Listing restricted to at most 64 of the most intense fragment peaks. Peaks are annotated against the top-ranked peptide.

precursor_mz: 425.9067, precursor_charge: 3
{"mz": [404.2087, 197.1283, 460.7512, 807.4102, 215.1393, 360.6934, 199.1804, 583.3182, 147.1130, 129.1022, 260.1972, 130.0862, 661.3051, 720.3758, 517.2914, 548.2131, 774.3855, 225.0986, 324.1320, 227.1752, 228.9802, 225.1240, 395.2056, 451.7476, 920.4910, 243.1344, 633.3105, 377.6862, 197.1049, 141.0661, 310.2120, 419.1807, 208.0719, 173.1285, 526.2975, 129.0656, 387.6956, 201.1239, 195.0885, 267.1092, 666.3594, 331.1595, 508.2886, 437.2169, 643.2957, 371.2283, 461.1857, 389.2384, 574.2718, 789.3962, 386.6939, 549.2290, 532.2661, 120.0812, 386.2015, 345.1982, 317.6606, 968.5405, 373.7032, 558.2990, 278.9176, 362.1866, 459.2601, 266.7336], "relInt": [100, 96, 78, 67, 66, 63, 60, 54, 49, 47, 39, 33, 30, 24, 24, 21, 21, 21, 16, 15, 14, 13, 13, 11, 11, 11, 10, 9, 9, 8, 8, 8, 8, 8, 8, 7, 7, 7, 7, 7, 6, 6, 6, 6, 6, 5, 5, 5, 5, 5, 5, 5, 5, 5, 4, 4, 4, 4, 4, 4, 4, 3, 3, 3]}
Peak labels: y1 +K 147.1130; y2 +L 260.1972; y3 +E 389.2384; y4 +H 526.2975; y5 +G 583.3182; y6 +H 720.3758; y6^2 360.6934; y7 +S 807.4102; y7^2 404.2087; y8 +I 920.4910; y8^2 460.7512; y9^2 +I 517.2914; y9^3 345.1982; b2 +EL 243.1344; y1-H2O 129.1022; y1-NH3 130.0862; y3-H2O 371.2283; y4-H2O 508.2886; y7-H2O 789.3962; y7-H2O^2 395.2056; y8-H2O^2 451.7476; b2-H2O 225.1240; a2 215.1393; IS-CO internal 173.1285; HG internal 195.0885; SH-CO internal 197.1049; LI-CO internal 199.1804; IS internal 201.1239; SH internal 225.0986; LI internal 227.1752; HE internal 267.1092; GHE internal 324.1320; SHGH internal 419.1807; GHEL internal 437.2169; HGHE internal 461.1857
ID: ELIISHGHELK (99%)
Modified residues: none; Chemical formula: C57H94N16O17; Explained intensity: 74%; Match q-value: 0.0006; Observed mass: 1274.698 Da

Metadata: The sample: organism: Metallosphaera javensis; material: whole cells; treatment: none (host monoculture). enzyme=trypsin. Tandem mass spectra were obtained on Orbitrap Exploris 480 by means of HCD fragmentation.